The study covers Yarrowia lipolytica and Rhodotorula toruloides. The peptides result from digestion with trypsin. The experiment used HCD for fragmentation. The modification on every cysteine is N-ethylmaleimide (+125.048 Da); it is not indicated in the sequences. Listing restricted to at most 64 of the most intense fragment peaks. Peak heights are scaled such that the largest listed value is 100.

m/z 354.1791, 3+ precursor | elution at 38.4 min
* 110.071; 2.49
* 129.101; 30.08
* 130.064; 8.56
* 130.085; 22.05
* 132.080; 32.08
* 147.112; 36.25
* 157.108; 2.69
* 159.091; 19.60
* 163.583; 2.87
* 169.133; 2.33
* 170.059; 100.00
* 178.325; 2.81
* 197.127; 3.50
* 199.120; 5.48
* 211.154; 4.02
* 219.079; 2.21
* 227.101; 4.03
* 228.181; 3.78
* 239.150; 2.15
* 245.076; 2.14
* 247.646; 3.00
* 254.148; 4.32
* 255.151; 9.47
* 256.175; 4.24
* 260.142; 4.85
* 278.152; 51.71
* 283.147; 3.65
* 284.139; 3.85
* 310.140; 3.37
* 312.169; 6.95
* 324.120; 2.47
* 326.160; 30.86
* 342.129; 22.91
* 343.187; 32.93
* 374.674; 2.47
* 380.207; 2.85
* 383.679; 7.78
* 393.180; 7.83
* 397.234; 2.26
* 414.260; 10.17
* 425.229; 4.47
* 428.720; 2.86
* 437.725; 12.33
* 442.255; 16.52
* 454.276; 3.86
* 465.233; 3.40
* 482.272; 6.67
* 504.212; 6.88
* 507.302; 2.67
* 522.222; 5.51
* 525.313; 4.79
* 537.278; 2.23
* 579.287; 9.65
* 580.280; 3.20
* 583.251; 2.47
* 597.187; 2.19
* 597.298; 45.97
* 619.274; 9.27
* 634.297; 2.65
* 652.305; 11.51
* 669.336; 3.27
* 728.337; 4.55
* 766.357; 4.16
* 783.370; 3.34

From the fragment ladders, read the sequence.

The neutral mass is 1059.515 Da for the 3+ precursor at m/z 354.1791.

y fragments, read from the C-terminus, starting with one water and one proton (19.018):
y1 147.112: +128.094 = K
y2 278.152: +131.040 = M
y3 393.180: +115.028 = D
y4 522.222: +129.042 = E
y5 619.274: +97.052 = P
Step from the last y ion to MH+: 441.25 = a gap, left open

The b series goes from the N-terminus, and its starting value is a proton (1.007):
b2 343.187: +342.180 = a gap that could be R + W
b3 442.255: +99.068 = V
b? 783.370: +341.115 = a gap, left open
Step from the final b ion to the whole peptide (MH+ - H2O): 259.14 = a gap that could be K + M

Combined: [342.180]VPEDMK. These steps give only the mass of each gap.

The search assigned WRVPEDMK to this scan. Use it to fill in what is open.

342.180 = WR (calculated 342.180)
Peptide mass: 1059.517 Da (calculated).

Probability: 0.99
Ions assigned: y1-H2O = 129.101; y1-NH3 = 130.085; y1 = 147.112; Imm-W = 159.091; b2-NH3²⁺ = 163.583; int(VP-CO) = 169.133; int(VP) = 197.127; int(PE) = 227.101; int(RV-CO) = 228.181; int(ED) = 245.076; int(RV) = 256.175; y2-H2O = 260.142; y2 = 278.152; y5²⁺ = 310.140; int(PED-H2O) = 324.120; b2-NH3 = 326.160; int(PED) = 342.129; b2 = 343.187; b6-NH3²⁺ = 383.679; y3 = 393.180; a3 = 414.260; b3-NH3 = 425.229; y7-H2O²⁺ = 428.720; y7²⁺ = 437.725; b3 = 442.255; int(RVPE) = 482.272; y4-H2O = 504.212; y4 = 522.222; y5 = 619.274; b6-NH3 = 766.357; b6 = 783.370